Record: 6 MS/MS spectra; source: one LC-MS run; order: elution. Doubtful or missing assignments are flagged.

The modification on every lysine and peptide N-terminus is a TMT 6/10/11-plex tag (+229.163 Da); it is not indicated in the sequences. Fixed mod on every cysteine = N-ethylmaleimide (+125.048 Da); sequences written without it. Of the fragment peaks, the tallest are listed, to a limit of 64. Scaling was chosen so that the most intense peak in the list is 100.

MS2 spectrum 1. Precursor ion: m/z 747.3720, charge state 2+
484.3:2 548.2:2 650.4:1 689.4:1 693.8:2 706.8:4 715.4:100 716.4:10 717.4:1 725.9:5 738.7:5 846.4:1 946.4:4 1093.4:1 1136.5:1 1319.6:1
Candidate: QSMLQEM[Oxidation]PER (confidence 0.90)
Marked peaks:
484.3 2 n/a
548.2 2 n/a
650.4 1 n/a
689.4 1 n/a
693.8 2 n/a
706.8 4 n/a
715.4 100 n/a
716.4 10 n/a
717.4 1 n/a
725.9 5 n/a
738.7 5 n/a
846.4 1 n/a
946.4 4 b6
1093.4 1 b7
1136.5 1 n/a
1319.6 1 b9

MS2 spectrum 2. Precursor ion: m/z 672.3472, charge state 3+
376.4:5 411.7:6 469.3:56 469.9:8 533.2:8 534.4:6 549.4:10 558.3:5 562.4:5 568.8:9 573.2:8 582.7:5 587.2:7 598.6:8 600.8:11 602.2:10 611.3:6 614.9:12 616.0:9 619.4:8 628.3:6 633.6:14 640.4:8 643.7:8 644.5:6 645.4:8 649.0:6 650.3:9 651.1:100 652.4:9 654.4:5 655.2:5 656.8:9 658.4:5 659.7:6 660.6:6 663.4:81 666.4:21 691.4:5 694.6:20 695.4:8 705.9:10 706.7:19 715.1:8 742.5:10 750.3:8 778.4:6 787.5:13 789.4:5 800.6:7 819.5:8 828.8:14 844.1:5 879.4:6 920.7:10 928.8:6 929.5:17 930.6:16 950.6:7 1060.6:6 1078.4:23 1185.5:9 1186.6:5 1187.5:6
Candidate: RELPPDQAEYCIAR (confidence 0.99)
Marked peaks:
376.4 5 n/a
411.7 6 b5++
469.3 56 b6++
469.9 8 n/a
533.2 8 b7++
534.4 6 n/a
549.4 10 n/a
558.3 5 n/a
562.4 5 n/a
568.8 9 b8++
573.2 8 n/a
582.7 5 n/a
587.2 7 y4
598.6 8 n/a
600.8 11 n/a
602.2 10 n/a
611.3 6 b3-NH3
614.9 12 n/a
616.0 9 n/a
619.4 8 n/a
628.3 6 b3
633.6 14 b9++
640.4 8 n/a
643.7 8 n/a
644.5 6 n/a
645.4 8 n/a
649.0 6 n/a
650.3 9 n/a
651.1 100 n/a
652.4 9 n/a
654.4 5 n/a
655.2 5 n/a
656.8 9 n/a
658.4 5 n/a
659.7 6 n/a
660.6 6 n/a
663.4 81 n/a
666.4 21 precursor-H2O+++
691.4 5 n/a
694.6 20 y11++
695.4 8 n/a
705.9 10 b10-H2O++
706.7 19 n/a
715.1 8 b10++
742.5 10 n/a
750.3 8 y5
778.4 6 n/a
787.5 13 n/a
789.4 5 n/a
800.6 7 n/a
819.5 8 n/a
828.8 14 b11++
844.1 5 n/a
879.4 6 y6
920.7 10 n/a
928.8 6 n/a
929.5 17 n/a
930.6 16 n/a
950.6 7 y7
1060.6 6 n/a
1078.4 23 y8
1185.5 9 n/a
1186.6 5 n/a
1187.5 6 n/a

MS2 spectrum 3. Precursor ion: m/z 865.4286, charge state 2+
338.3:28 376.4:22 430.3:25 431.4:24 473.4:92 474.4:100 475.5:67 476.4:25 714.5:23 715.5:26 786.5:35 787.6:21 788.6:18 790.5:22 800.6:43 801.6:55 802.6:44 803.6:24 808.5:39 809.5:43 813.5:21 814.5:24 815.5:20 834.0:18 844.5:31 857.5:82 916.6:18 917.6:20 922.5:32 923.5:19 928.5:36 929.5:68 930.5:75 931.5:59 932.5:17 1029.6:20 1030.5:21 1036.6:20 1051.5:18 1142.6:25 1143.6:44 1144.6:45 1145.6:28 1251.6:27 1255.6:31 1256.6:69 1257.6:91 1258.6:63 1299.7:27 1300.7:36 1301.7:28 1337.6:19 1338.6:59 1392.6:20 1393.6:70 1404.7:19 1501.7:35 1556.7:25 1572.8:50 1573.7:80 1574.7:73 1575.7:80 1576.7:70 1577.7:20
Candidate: YSSLQLNCEYR (confidence 0.70) or other (confidence 0.30)
Marked peaks:
338.3 28 y2
376.4 22 n/a
430.3 25 n/a
431.4 24 n/a
473.4 92 n/a
474.4 100 n/a
475.5 67 n/a
476.4 25 n/a
714.5 23 n/a
715.5 26 n/a
786.5 35 n/a
787.6 21 n/a
788.6 18 n/a
790.5 22 b5-H2O
800.6 43 n/a
801.6 55 n/a
802.6 44 n/a
803.6 24 n/a
808.5 39 b5
809.5 43 y5
813.5 21 n/a
814.5 24 n/a
815.5 20 n/a
834.0 18 n/a
844.5 31 n/a
857.5 82 n/a
916.6 18 n/a
917.6 20 n/a
922.5 32 y6
923.5 19 y6 13C
928.5 36 n/a
929.5 68 n/a
930.5 75 n/a
931.5 59 n/a
932.5 17 n/a
1029.6 20 n/a
1030.5 21 n/a
1036.6 20 n/a
1051.5 18 n/a
1142.6 25 n/a
1143.6 44 n/a
1144.6 45 n/a
1145.6 28 n/a
1251.6 27 n/a
1255.6 31 n/a
1256.6 69 n/a
1257.6 91 n/a
1258.6 63 n/a
1299.7 27 n/a
1300.7 36 n/a
1301.7 28 n/a
1337.6 19 y10
1338.6 59 n/a
1392.6 20 b9
1393.6 70 n/a
1404.7 19 n/a
1501.7 35 n/a
1556.7 25 n/a
1572.8 50 n/a
1573.7 80 n/a
1574.7 73 n/a
1575.7 80 n/a
1576.7 70 n/a
1577.7 20 n/a

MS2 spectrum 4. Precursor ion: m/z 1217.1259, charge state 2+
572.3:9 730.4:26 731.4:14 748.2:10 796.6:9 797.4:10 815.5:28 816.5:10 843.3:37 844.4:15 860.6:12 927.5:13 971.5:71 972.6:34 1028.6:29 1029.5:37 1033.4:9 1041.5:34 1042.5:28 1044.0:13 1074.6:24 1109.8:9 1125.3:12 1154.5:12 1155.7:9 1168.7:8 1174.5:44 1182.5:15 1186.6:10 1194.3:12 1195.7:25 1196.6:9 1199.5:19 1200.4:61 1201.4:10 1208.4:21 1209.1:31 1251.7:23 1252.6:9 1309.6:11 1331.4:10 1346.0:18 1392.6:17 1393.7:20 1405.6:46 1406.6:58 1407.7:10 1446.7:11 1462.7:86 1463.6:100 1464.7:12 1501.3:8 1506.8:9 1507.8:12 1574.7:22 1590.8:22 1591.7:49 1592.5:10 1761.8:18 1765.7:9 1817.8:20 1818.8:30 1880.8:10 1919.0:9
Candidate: GPMTGGIQGPGPINMGAGGPQGPR (confidence 0.99)
Marked peaks:
572.3 9 n/a
730.4 26 b6
731.4 14 b6 13C
748.2 10 n/a
796.6 9 n/a
797.4 10 n/a
815.5 28 a7
816.5 10 n/a
843.3 37 b7
844.4 15 b7 13C
860.6 12 n/a
927.5 13 y10
971.5 71 b8
972.6 34 b8 13C
1028.6 29 b9
1029.5 37 n/a
1033.4 9 n/a
1041.5 34 y11
1042.5 28 y11 13C
1044.0 13 n/a
1074.6 24 n/a
1109.8 9 n/a
1125.3 12 n/a
1154.5 12 y12
1155.7 9 y12 13C
1168.7 8 n/a
1174.5 44 n/a
1182.5 15 b11
1186.6 10 n/a
1194.3 12 n/a
1195.7 25 n/a
1196.6 9 n/a
1199.5 19 n/a
1200.4 61 n/a
1201.4 10 n/a
1208.4 21 precursor-H2O++
1209.1 31 n/a
1251.7 23 y13
1252.6 9 y13 13C
1309.6 11 n/a
1331.4 10 n/a
1346.0 18 n/a
1392.6 17 b13
1393.7 20 n/a
1405.6 46 y15
1406.6 58 n/a
1407.7 10 n/a
1446.7 11 n/a
1462.7 86 y16
1463.6 100 n/a
1464.7 12 n/a
1501.3 8 n/a
1506.8 9 b14
1507.8 12 n/a
1574.7 22 n/a
1590.8 22 y17
1591.7 49 n/a
1592.5 10 n/a
1761.8 18 n/a
1765.7 9 n/a
1817.8 20 y20
1818.8 30 n/a
1880.8 10 n/a
1919.0 9 y21

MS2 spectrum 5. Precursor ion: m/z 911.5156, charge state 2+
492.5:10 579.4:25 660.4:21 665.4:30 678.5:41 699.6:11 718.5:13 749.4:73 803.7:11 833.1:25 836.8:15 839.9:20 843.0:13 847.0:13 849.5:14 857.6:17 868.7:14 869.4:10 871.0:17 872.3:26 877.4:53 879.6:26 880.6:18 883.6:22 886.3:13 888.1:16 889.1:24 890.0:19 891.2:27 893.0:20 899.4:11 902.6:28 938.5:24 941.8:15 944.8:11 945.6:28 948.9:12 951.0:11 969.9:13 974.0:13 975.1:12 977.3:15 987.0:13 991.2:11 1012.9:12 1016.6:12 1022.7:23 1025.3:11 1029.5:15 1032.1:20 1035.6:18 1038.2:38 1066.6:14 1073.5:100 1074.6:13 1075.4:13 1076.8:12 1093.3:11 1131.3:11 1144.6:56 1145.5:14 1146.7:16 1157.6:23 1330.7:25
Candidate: YVSVAPVPDTMGK (confidence 0.99)
Marked peaks:
492.5 10 n/a
579.4 25 b3
660.4 21 b4-H2O
665.4 30 y4
678.5 41 b4
699.6 11 n/a
718.5 13 n/a
749.4 73 b5
803.7 11 n/a
833.1 25 n/a
836.8 15 n/a
839.9 20 n/a
843.0 13 n/a
847.0 13 n/a
849.5 14 n/a
857.6 17 n/a
868.7 14 n/a
869.4 10 n/a
871.0 17 n/a
872.3 26 n/a
877.4 53 y6
879.6 26 n/a
880.6 18 n/a
883.6 22 n/a
886.3 13 n/a
888.1 16 n/a
889.1 24 n/a
890.0 19 n/a
891.2 27 n/a
893.0 20 n/a
899.4 11 n/a
902.6 28 precursor-H2O++
938.5 24 n/a
941.8 15 n/a
944.8 11 n/a
945.6 28 b7
948.9 12 n/a
951.0 11 n/a
969.9 13 n/a
974.0 13 n/a
975.1 12 n/a
977.3 15 n/a
987.0 13 n/a
991.2 11 n/a
1012.9 12 n/a
1016.6 12 n/a
1022.7 23 n/a
1025.3 11 n/a
1029.5 15 n/a
1032.1 20 n/a
1035.6 18 n/a
1038.2 38 n/a
1066.6 14 n/a
1073.5 100 y8
1074.6 13 y8 13C
1075.4 13 n/a
1076.8 12 n/a
1093.3 11 n/a
1131.3 11 n/a
1144.6 56 y9
1145.5 14 y9 13C
1146.7 16 n/a
1157.6 23 b9
1330.7 25 y11

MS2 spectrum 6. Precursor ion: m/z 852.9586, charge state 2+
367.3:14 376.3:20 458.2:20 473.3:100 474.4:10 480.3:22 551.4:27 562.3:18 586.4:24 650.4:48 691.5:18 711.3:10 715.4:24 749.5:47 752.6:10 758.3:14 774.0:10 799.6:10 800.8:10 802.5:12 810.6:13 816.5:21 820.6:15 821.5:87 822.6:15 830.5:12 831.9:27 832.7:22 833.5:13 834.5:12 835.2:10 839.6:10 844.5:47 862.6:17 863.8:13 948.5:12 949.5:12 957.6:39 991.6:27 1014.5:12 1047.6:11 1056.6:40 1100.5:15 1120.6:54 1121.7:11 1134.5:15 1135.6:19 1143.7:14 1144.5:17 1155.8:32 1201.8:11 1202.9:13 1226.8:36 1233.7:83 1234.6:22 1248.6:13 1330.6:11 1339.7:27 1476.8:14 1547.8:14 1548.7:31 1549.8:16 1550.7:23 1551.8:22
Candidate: CISVQEEWK (confidence 0.90)
Marked peaks:
367.3 14 n/a
376.3 20 y1
458.2 20 b1
473.3 100 n/a
474.4 10 n/a
480.3 22 n/a
551.4 27 n/a
562.3 18 y2
586.4 24 n/a
650.4 48 n/a
691.5 18 y3
711.3 10 n/a
715.4 24 n/a
749.5 47 n/a
752.6 10 n/a
758.3 14 n/a
774.0 10 n/a
799.6 10 n/a
800.8 10 n/a
802.5 12 y4-H2O
810.6 13 n/a
816.5 21 n/a
820.6 15 y4
821.5 87 n/a
822.6 15 n/a
830.5 12 n/a
831.9 27 n/a
832.7 22 n/a
833.5 13 n/a
834.5 12 n/a
835.2 10 n/a
839.6 10 n/a
844.5 47 n/a
862.6 17 n/a
863.8 13 n/a
948.5 12 y5
949.5 12 n/a
957.6 39 n/a
991.6 27 n/a
1014.5 12 b6
1047.6 11 y6
1056.6 40 n/a
1100.5 15 n/a
1120.6 54 n/a
1121.7 11 n/a
1134.5 15 y7
1135.6 19 n/a
1143.7 14 b7
1144.5 17 n/a
1155.8 32 n/a
1201.8 11 n/a
1202.9 13 n/a
1226.8 36 n/a
1233.7 83 n/a
1234.6 22 n/a
1248.6 13 n/a
1330.6 11 n/a
1339.7 27 n/a
1476.8 14 n/a
1547.8 14 n/a
1548.7 31 n/a
1549.8 16 n/a
1550.7 23 n/a
1551.8 22 n/a

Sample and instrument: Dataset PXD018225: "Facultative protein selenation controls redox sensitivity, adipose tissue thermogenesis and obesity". The sample was sourced from Mus musculus. Proteolysis was carried out with trypsin. Instrument and fragmentation method: LTQ Orbitrap Velos, CID. Low-resolution MS/MS; allow 0.5 m/z on fragment masses.